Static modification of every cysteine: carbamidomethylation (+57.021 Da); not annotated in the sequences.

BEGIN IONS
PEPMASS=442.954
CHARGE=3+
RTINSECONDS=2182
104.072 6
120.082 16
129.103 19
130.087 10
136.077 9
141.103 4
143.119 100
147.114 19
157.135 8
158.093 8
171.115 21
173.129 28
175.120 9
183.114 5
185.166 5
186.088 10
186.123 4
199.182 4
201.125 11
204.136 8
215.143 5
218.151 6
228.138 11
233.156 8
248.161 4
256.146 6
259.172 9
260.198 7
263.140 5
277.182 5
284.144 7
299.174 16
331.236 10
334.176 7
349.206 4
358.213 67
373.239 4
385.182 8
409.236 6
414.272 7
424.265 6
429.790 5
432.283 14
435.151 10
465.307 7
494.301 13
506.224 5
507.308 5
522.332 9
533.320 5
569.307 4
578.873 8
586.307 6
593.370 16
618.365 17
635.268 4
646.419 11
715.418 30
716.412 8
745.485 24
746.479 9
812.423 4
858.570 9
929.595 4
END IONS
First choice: GLLNAIVIK(+28.03)ETK
Match confidence: fairly high, 85%
Lower-ranked matches: none of these - very low, 15%
Modified residues: dimethylation on K9
Intensity explained: 37%
Bond coverage: 9 of 11
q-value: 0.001
Organism: Homo sapiens
Precursor neutral mass: 1325.840 Da
Residues the ladder does not order: G1-L2, K9-E10
Labelled peaks: 143.119 [a_2], 745.485 [y_6], 171.115 [b_2], 147.114 [y_1], 129.103 [y_1-H2O], 299.174 [int(LNA)], 646.419 [y_5], 130.087 [y_1-NH3], 522.332 [y_9²⁺], 858.570 [y_7], 578.873 [y_10²⁺], 465.307 [y_8²⁺], 429.790 [y_7²⁺], 533.320 [y_4], 929.595 [y_8], 248.161 [y_2], 373.239 [y_6²⁺]

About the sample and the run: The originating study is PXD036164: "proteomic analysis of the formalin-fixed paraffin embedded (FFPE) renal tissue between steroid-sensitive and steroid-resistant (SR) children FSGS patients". Biological source: Homo sapiens. Conditions of this sample: material: kidney biopsy, formalin-fixed paraffin-embedded; clinical group: focal segmental glomerulosclerosis (children). For digestion, trypsin was used. Acquisition details: instrument Q Exactive HF, fragmentation HCD.